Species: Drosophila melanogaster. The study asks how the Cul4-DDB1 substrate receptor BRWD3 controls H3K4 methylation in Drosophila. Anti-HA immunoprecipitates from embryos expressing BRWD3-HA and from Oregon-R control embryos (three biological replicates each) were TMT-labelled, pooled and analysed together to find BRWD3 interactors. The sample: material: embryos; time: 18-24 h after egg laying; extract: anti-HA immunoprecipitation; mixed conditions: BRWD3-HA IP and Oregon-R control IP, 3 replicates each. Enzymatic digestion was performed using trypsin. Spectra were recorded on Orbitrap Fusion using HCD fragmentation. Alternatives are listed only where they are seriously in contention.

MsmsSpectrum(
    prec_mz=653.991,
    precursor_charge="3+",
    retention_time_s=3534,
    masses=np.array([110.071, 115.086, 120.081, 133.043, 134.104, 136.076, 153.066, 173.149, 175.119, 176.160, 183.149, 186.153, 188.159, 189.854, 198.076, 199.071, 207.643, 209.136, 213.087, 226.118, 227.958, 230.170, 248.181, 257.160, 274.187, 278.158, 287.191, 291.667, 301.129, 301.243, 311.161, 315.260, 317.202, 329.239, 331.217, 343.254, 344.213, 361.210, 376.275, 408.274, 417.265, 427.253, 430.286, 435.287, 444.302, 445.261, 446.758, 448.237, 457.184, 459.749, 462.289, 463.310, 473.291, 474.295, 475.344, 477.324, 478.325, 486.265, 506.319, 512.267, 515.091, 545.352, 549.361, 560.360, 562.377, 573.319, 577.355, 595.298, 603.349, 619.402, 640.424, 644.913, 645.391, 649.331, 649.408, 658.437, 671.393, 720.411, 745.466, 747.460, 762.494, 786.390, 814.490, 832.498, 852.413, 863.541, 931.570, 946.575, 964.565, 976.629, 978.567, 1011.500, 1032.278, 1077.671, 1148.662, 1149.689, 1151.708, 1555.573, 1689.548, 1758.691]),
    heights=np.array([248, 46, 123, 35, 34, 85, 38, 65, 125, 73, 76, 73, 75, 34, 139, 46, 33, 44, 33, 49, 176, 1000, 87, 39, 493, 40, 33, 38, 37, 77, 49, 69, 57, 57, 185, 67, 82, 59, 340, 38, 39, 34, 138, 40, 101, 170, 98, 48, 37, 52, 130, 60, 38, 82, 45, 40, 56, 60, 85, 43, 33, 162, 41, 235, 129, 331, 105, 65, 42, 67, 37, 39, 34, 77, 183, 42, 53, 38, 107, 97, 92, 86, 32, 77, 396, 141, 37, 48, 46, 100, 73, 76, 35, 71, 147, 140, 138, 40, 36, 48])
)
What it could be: {"(+229.16)-SIFC(+57.02)DPPQHYPDVR": "99%"}
Formula: C85[13C]4H131N22[15N]O25S
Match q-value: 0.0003
Order not shown by the fragments: C4-D5, P7-Q8, P11-D12
Ions assigned: y_1 175.119 | y_2 274.187 | y_4 486.265 | y_5 649.331 | y_6 786.390 | y_8 1011.500 | b_1 317.202 | b_2 430.286 | b_3 577.355 | b_5 852.413 | y_2-NH3 257.160 | a_3 549.361 | immonium H 110.071 | immonium F 120.081 | immonium C(cam) 133.043 | immonium Y 136.076 | cleaved tag 230.170